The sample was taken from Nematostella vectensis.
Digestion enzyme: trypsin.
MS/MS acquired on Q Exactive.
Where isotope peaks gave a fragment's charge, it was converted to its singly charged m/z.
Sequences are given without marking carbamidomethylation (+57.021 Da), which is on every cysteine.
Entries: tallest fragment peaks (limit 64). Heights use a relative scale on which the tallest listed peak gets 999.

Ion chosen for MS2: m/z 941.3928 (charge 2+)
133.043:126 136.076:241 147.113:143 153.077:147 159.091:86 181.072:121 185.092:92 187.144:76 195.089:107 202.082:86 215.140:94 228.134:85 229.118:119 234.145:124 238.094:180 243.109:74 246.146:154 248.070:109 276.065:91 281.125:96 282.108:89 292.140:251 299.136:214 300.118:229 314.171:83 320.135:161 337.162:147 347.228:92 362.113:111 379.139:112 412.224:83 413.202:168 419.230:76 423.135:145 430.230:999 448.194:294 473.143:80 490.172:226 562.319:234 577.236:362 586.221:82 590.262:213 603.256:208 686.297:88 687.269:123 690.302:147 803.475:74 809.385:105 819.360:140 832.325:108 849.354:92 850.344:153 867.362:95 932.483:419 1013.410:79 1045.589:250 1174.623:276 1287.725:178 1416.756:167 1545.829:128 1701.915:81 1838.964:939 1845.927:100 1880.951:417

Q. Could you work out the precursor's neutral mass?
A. First m/z − 1.00728, then × 2: 1880.771 Da.

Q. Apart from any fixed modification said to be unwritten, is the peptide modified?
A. No modifications to list.

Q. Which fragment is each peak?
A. 133.043 = a_1, 136.076 = immonium Y, 228.134 = y_2-H2O, 229.118 = y_2-NH3, 246.146 = y_2, 248.070 = b_2, 281.125 = int. PSN-H2O, 299.136 = int. PSN, 362.113 = b_3, 412.224 = y_4-H2O, 413.202 = y_4-NH3, 423.135 = int. FDC, 430.230 = y_4, 473.143 = b_4-NH3, 490.172 = b_4, 590.262 = y_5, 603.256 = b_5, 686.297 = b_6-H2O, 849.354 = b_7-H2O, 850.344 = b_7-NH3, 867.362 = b_7, 1013.410 = b_8-NH3

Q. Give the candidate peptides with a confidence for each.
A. CSNQLTYYFDCPSNL
How sure: 0.99
Close rivals: nothing close

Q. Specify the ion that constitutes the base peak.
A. Peak at m/z 430.230, assigned y_4: the last 4 residues (PSNL), charge 1+.